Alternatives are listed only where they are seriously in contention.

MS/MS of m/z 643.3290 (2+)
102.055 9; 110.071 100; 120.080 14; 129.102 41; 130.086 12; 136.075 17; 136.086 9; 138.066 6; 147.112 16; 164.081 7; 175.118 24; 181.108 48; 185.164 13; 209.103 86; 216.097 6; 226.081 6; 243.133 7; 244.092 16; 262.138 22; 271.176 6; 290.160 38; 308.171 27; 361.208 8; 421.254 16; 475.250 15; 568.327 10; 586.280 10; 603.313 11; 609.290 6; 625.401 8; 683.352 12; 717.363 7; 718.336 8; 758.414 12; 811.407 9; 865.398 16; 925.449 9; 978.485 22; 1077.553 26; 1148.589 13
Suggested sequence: HAVLFDQNVDK
Assignment confidence: 99%
Modified residues: none
Monoisotopic mass: 1284.6463 Da
Precursor mass error: -2.2 ppm
Matched intensity: 82%
From protein: oxoglutarate dehydrogenase (succinyl-transferring) (MEDL_47223, A0A8S3TLU8)
Position in protein: 440-450
Protein's organism: Mytilus edulis
Neutral mass: 1284.643 Da
Fragment matches:
H immonium 110.07
F immonium 120.08
y1-H2O 129.10
y1-NH3 130.09
y1 147.11
a2 181.11
b2 209.10
int. DQ-CO 216.10
int. DQ 244.09
y2 262.14
b3-H2O 290.16
b3 308.17
y3 361.21
b4 421.25
y4 475.25
b5 568.33
y5-NH3 586.28
y5 603.31
b6 683.35
y6 718.34
b7 811.41
y7 865.40
b8 925.45
y8 978.49
y9 1077.55
y10 1148.59

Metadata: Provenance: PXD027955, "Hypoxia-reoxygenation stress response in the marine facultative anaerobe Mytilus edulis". Organism(s): Mytilus edulis. Experimental condition: material: digestive gland mitochondria; extract: phosphoprotein enrichment; treatment: normoxic control. The proteins were cleaved with trypsin. Instrument of acquisition: Q Exactive.